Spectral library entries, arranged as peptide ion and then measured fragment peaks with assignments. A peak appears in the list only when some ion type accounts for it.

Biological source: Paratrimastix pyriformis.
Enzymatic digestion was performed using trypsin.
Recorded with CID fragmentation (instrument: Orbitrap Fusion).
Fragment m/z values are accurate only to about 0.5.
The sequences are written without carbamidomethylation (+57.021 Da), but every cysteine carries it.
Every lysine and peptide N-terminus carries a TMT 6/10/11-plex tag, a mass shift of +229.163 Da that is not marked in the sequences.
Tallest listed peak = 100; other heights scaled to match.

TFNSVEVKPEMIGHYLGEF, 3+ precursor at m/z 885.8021
628.24 3 y5
676.85 52 b14+++
682.59 49 b8++
721.95 20 b9-H2O++
731.28 63 b9++ or b15+++
765.35 3 y6
769.02 49 b16+++
778.31 3 b5
787.89 48 b17+++
795.81 11 b10++
831.10 100 b18+++
861.24 16 b11++
907.41 4 b6
917.71 28 b12++
939.52 2 y14++
946.36 37 b13++
1006.49 3 b7
1015.01 30 b14++
1292.75 6 y11
1293.74 5 y11 isotope
Confidence: near certain

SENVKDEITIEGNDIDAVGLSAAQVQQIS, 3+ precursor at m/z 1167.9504
475.29 4 y4
794.52 31 b10++
826.38 5 y8-H2O
859.09 15 b11++
931.43 11 y9
1002.08 11 b14++
1058.67 16 b15++
1101.66 35 y11
1102.65 10 y11 isotope
1151.83 20 b17++
1201.40 100 b18++
1229.81 8 b19++
1286.42 49 b20++
1329.98 7 b21++
1386.58 6 y14
1401.19 13 b23++
1464.84 12 b24++
1514.79 20 b25++
1578.50 8 b26++
1914.99 5 y19
1916.07 7 y19 isotope
Confidence: near certain

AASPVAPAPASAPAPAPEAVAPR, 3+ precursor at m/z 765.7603
343.30 6 y3
370.42 5 y7++
447.87 10 b8++
454.43 13 y9++
459.25 2 b3
495.25 3 y5-H2O
496.43 11 b9++
531.99 48 b10++
538.21 36 y11++
566.44 20 b11-H2O++
575.47 9 b11++
602.10 100 b12-H2O++
611.04 43 b12++
655.35 9 b5
656.39 3 b5 isotope
659.83 2 b13++
695.05 8 b14++
701.34 15 y15++
726.39 48 b6
727.59 20 b6 isotope
739.30 7 y7
740.31 2 y7 isotope
785.87 8 y17++
894.49 34 b8
895.61 20 b8 isotope
907.44 20 y9
908.61 12 y9 isotope
977.32 9 b20++
978.59 2 y10
1013.00 4 b21++
1062.54 2 b10
1075.56 93 y11
1076.53 74 y11 isotope
1146.61 2 y12
1149.71 2 b11
1220.73 19 b12
1221.73 18 b12 isotope
Confidence: near certain

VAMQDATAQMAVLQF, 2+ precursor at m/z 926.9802
276.14 12 y2-H2O
294.16 30 y2
407.31 35 y3
506.33 11 y4
708.33 18 y6
774.43 11 b5
817.35 10 a6
836.38 15 y7
845.36 31 b6
917.92 35 parent-H2O++
946.42 25 b7
1017.49 36 b8
1145.60 45 b9
1276.60 24 b10
1347.63 22 b11
1446.89 100 b12
1448.07 11 b12 isotope
1453.79 10 y13
1559.88 90 b13
1560.78 14 b13 isotope
Confidence: near certain